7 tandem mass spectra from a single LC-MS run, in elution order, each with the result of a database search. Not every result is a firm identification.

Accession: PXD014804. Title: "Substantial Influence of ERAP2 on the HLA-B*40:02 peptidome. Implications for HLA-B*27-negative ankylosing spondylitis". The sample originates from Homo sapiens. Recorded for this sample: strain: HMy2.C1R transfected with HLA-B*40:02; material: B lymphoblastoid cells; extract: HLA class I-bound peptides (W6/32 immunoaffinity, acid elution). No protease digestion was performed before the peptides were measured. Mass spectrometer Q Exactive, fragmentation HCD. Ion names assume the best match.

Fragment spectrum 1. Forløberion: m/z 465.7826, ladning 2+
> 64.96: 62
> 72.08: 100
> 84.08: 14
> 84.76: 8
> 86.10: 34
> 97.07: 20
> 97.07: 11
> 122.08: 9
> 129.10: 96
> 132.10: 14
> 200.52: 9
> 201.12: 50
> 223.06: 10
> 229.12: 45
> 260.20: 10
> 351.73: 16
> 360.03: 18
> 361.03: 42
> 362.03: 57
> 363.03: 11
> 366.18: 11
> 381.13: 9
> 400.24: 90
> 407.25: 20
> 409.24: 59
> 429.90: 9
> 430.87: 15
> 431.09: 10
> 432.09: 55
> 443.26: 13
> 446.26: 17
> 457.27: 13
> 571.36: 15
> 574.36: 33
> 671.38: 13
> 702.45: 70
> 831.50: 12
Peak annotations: imm V = 72.08, imm K-NH3 = 84.08, imm L/I = 86.10, y1 = 132.10, a2 = 201.12, b2 = 229.12, y2 = 260.20, y6^2 = 351.73, b7^2 = 400.24, y7-H2O^2 = 407.25, internal EKKG = 443.26, y4 = 446.26, prec-NH3^2 = 457.27, y5 = 574.36, b6 = 671.38, y6 = 702.45, y7 = 831.50
Proposed sequence: VEKKGEKL
Conf.: 0.90
Precursor error: -4.2 ppm; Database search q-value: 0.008; Protein match: Ataxin-10 (ATXN10, Q9UBB4); Species: Homo sapiens

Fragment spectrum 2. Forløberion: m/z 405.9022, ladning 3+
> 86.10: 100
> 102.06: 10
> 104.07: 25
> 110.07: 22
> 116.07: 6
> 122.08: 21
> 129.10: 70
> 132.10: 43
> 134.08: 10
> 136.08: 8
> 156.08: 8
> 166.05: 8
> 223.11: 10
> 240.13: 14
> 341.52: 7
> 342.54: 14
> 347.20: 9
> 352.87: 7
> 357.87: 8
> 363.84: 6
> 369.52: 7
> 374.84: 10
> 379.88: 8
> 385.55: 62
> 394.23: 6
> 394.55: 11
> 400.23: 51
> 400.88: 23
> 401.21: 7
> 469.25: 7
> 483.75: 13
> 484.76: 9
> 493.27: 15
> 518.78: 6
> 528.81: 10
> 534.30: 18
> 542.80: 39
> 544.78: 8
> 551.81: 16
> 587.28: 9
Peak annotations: imm L/I = 86.10, imm E = 102.06, y1 = 132.10, b2-H2O = 240.13, prec-NH3^3 = 400.23, b9-NH3^2 = 534.30, b9^2 = 542.80
Proposed sequence: KEKSPKEEKL
Conf.: 0.60

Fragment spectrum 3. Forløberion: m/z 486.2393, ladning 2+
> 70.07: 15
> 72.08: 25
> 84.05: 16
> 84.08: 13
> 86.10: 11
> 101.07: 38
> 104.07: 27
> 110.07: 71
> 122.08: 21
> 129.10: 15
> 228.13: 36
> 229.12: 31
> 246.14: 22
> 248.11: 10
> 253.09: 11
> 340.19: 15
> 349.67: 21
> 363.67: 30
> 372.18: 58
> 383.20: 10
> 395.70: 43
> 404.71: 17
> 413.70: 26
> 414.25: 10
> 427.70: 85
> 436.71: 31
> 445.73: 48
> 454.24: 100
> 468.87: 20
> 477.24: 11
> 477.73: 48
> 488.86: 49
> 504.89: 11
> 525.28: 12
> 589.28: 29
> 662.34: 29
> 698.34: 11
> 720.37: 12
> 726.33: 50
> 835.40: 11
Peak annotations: imm V = 72.08, imm E-H2O = 84.05, imm Q = 101.07, imm H = 110.07, y2-H2O = 228.13, y2-NH3 = 229.12, y2 = 246.14, b6^2 = 363.67, y3 = 383.20, b7^2 = 427.70, prec-CH4SO^2 = 454.24, prec-H2O^2 = 477.24, prec-NH3^2 = 477.73, b5-CH4SO = 525.28, b5 = 589.28, b6-CH4SO = 662.34, a6 = 698.34, b6 = 726.33
Proposed sequence: REGVM(ox)HQV
Conf.: 0.90
Precursor error: -1.4 ppm; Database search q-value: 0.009; Protein match: E3 ubiquitin-protein ligase TRIP12 (TRIP12, Q14669); Species: Homo sapiens

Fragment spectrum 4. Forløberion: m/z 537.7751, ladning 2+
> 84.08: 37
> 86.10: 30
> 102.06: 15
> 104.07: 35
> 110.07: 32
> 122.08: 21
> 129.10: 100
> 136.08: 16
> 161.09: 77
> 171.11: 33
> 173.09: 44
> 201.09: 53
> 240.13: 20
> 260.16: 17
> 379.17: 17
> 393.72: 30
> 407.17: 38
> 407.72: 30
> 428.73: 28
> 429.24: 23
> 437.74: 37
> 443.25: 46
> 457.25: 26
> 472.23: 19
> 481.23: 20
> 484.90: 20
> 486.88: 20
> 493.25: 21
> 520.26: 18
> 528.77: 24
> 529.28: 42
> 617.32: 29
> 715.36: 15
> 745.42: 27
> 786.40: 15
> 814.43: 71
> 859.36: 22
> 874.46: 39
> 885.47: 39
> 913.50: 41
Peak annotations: imm K-NH3 = 84.08, imm L/I = 86.10, imm E = 102.06, a2 = 173.09, b2 = 201.09, y7-H2O^2 = 428.73, y7^2 = 437.74, b8^2 = 472.23, y8-H2O^2 = 493.25, prec-H2O^2 = 528.77, y5 = 617.32, y6 = 745.42, y7 = 874.46
Proposed sequence: AEEKEREAL
Conf.: 0.98
Precursor error: +0.3 ppm; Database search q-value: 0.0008; Protein match: Unconventional myosin-IXb (MYO9B, Q13459); Species: Homo sapiens
Another precursor seems to contribute: KEKEEAVVAA (2+), giving y2 = 161.09, y3 = 260.16, b6 = 715.36, b7 = 814.43, b8 = 913.50

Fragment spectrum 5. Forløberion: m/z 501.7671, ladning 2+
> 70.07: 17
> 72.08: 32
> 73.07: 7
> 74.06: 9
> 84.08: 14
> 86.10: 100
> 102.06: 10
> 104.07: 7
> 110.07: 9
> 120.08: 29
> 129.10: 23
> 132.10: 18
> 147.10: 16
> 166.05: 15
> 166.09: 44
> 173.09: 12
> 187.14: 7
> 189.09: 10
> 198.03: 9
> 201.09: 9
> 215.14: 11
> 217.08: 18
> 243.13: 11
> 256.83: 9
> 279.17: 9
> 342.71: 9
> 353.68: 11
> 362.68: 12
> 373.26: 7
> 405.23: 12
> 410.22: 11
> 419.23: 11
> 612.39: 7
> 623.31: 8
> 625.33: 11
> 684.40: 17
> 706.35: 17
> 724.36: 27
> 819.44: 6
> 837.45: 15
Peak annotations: imm V = 72.08, imm T = 74.06, imm K-NH3 = 84.08, imm L/I = 86.10, imm E = 102.06, imm H = 110.07, imm F = 120.08, y1 = 166.09, internal TI-CO = 187.14, internal TI = 215.14, y2 = 279.17, b6-H2O^2 = 353.68, b6^2 = 362.68, b7-H2O^2 = 410.22, b7^2 = 419.23, b5 = 623.31, b6-H2O = 706.35, b6 = 724.36, b7-H2O = 819.44, b7 = 837.45
Proposed sequence: KEHEVTIF
Conf.: 0.90
Precursor error: +1.4 ppm; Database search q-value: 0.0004; Protein match: ATP-citrate synthase (ACLY, P53396); Species: Homo sapiens

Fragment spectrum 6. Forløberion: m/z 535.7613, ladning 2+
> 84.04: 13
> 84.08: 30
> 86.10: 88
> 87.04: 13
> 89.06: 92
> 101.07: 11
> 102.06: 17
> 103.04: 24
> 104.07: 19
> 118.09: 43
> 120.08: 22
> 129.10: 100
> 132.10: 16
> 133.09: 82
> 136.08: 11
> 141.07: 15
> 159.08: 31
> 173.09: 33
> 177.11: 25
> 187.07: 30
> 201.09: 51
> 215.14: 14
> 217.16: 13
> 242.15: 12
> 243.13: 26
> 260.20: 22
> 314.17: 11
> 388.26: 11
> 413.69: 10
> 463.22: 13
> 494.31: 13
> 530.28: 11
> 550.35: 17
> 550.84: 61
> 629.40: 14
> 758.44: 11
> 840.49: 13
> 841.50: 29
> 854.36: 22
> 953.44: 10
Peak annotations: imm E-H2O = 84.04, imm E = 102.06, y1 = 118.09, a2 = 159.08, b2 = 187.07, y2 = 217.16, b11 = 854.36, b12 = 953.44
Proposed sequence: DAEAGGGGAAPVV
Conf.: 0.55
Alternatives: TAFDNFSAVV 0.10
Different peptides fit this precursor.
Another precursor seems to contribute: AELELQKQL (2+), giving y1 = 132.10, b2 = 201.09, b3 = 314.17, y3 = 388.26, y5 = 629.40, y6 = 758.44

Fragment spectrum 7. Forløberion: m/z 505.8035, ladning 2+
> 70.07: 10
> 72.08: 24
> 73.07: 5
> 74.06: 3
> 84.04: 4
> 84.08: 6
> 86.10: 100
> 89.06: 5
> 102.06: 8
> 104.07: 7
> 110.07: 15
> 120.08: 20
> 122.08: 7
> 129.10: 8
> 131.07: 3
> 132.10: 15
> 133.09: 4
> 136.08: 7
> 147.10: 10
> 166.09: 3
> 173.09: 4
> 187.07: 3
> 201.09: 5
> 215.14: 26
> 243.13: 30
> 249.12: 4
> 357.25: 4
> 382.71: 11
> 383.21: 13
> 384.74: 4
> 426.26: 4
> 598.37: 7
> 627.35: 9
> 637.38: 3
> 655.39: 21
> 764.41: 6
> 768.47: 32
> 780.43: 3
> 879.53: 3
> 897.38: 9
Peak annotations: imm P = 70.07, imm V = 72.08, imm E-H2O = 84.04, imm L/I = 86.10, imm E = 102.06, y1 = 132.10, a2 = 215.14, b2 = 243.13, y7^2 = 384.74, y5 = 598.37, y6 = 655.39, y7 = 768.47, b7 = 780.43
Proposed sequence: LELGPRNVL
Conf.: 0.99
Precursor error: +0.4 ppm; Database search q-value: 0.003; Protein match: V-type proton ATPase subunit S1 (ATP6AP1, Q15904); Species: Homo sapiens